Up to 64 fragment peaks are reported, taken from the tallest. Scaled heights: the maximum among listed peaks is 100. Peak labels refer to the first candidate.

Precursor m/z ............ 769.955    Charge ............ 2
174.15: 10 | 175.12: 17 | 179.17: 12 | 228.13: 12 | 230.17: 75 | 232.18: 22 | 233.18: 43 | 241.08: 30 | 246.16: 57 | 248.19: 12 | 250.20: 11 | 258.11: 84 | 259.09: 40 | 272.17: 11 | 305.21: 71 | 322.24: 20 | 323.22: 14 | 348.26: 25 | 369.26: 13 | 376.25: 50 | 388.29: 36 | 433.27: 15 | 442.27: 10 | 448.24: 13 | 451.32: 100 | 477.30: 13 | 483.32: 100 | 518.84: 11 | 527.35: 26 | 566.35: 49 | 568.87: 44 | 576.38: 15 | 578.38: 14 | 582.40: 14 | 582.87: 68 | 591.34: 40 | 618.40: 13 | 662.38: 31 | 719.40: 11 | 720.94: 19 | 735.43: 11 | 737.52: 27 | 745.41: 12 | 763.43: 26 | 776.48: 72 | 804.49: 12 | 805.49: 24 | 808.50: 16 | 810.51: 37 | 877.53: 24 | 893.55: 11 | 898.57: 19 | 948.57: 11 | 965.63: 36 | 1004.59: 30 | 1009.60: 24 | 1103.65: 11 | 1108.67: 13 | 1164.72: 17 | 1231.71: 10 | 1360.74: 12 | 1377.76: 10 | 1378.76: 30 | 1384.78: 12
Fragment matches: {"whole tag": 305.21, "a1": 348.26, "b1": 376.25, "y1": 451.32, "b2": 477.30, "y2": 566.35, "b3": 591.34, "b4": 662.38, "a5": 735.43, "b5-H2O": 745.41, "b5": 763.43, "y4": 776.48, "y5": 877.53, "y6": 948.57}
Suggested sequence: (+304.21)-ATNATPLDK(+304.21)
Estimated confidence: almost certain, 99%
PTMs: a TMTpro tag on the N-terminus and a TMTpro tag on K9 | Monoisotopic mass: 1537.8961 Da | Backbone bonds with an ion: 7 of 8 | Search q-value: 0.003 | Species: Rattus norvegicus | Measured neutral mass: 1537.895 Da | Residues the ladder does not order: P6-L7

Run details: The sample was taken from Rattus norvegicus. Conditions of this sample: material: whole brain. enzyme=trypsin. Which instrument and fragmentation? Orbitrap Fusion and HCD.